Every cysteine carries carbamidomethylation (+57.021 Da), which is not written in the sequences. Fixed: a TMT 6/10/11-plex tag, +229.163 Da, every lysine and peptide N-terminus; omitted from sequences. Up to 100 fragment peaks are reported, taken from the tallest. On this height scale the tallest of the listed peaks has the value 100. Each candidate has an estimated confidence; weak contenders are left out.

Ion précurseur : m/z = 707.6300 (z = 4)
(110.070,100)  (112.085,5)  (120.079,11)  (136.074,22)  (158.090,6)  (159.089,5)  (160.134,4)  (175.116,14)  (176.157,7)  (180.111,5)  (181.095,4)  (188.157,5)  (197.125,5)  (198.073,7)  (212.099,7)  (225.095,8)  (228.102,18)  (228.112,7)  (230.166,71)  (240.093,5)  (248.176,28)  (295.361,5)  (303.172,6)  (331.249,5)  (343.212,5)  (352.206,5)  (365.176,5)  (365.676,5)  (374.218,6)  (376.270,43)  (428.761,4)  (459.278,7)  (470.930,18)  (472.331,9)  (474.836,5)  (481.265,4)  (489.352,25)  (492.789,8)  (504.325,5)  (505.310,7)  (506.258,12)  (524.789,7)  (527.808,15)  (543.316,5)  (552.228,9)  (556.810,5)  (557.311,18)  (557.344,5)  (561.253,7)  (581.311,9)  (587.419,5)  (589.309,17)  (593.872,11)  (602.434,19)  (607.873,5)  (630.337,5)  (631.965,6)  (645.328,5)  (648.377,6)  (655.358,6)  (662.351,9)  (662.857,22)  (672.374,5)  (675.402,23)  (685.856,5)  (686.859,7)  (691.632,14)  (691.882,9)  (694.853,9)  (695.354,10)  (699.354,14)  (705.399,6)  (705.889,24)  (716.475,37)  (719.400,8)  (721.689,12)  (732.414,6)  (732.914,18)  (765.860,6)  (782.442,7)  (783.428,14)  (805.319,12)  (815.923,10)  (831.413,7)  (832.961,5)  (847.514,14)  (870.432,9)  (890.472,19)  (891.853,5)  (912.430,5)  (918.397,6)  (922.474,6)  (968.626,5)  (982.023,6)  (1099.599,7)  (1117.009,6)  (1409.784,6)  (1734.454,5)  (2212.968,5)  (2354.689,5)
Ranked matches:
1. M[Oxidation]DAKQEPNLQVDHMNLLK (99%)
Mass error: -15.2 ppm
Matched intensity: 38%
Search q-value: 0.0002
Observed mass: 2826.491 Da
Order not fixed by the main ion series: M1-Q5, P7-N8, L9-V11
Fragment matches:
110.070,imm(H)
230.166,tag ion
376.270,y1
489.352,y2
492.789,y6^2
524.789,b5^2
589.309,b6^2
602.434,y3
672.374,DAKQ internal
685.856,b8-H2O^2
691.632,precursor-CH4SO^4
691.882,precursor-CH4SO^4+i
694.853,b8^2
695.354,b8^2+i
716.475,y4
847.514,y5
890.472,y13^2
922.474,b12^2
1099.599,y7

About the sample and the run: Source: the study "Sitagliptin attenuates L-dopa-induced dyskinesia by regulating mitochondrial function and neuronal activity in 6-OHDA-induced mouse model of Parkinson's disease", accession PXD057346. The analysed material came from Mus musculus. Recorded for this sample: run type: fraction series; material: striatum; mixed conditions: vehicle + L-dopa and sitagliptin + L-dopa; fraction: fraction 07. Digestion protease: trypsin. The fragmentation method was HCD, and the measurements were made on Orbitrap Exploris 240.